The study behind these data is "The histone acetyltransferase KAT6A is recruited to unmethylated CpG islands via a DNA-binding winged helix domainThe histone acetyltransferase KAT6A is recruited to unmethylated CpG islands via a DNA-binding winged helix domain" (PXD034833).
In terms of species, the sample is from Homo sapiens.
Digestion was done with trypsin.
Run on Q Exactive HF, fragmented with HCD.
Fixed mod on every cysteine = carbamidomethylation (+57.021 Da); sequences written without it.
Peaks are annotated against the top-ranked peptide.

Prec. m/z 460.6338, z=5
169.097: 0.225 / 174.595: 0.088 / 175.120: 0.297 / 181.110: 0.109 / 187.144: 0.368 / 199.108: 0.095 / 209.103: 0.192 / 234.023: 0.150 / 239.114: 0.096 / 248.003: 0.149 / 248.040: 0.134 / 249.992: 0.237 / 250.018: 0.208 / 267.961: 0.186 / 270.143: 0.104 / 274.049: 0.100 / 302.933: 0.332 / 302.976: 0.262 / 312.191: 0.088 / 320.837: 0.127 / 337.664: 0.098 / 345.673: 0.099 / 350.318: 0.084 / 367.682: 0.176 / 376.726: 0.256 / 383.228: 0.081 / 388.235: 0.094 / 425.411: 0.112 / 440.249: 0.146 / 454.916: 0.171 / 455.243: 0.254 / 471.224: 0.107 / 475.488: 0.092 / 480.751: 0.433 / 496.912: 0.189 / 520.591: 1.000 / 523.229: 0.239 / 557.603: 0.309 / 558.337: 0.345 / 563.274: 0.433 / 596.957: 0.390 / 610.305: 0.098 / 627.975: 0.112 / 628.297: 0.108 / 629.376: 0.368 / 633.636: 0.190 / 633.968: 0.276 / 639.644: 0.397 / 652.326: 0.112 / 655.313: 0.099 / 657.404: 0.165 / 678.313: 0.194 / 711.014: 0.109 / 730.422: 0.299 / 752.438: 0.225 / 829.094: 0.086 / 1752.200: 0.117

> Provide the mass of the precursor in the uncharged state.
Taking the proton mass 1.00728 off the m/z and then multiplying by 5 gives 2298.133 Da.

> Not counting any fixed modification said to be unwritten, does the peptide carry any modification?
No modification to report.

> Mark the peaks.
y1 +R 175.120, y5 610.305, y8^2 +GHR 480.751, y8^3 320.837, y12^3 496.912, y13^3 +A 520.591, y14^3 +Q 563.274, y15^3 +T 596.957, y16^3 +Q 639.644, y18^3 +TI 711.014, b2 +AP 169.097, b3 +T 270.143, b4 +I 383.228, int PTI 312.191, int PTIQ 440.249

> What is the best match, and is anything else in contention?
1. APTIQTQAQREDGHRPNSHR [almost certain, 99%]

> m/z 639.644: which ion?
The annotation at m/z 639.644 is y16^3, which stands for the last 16 residues (QTQAQREDGHRPNSHR), charge 3+.

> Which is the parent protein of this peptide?
RNA polymerase II-associated factor 1 homolog (PAF1, Q8N7H5), residues 2 to 21.

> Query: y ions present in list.
y1, y5, y8, y12, y13, y14, y15, y16 and y18.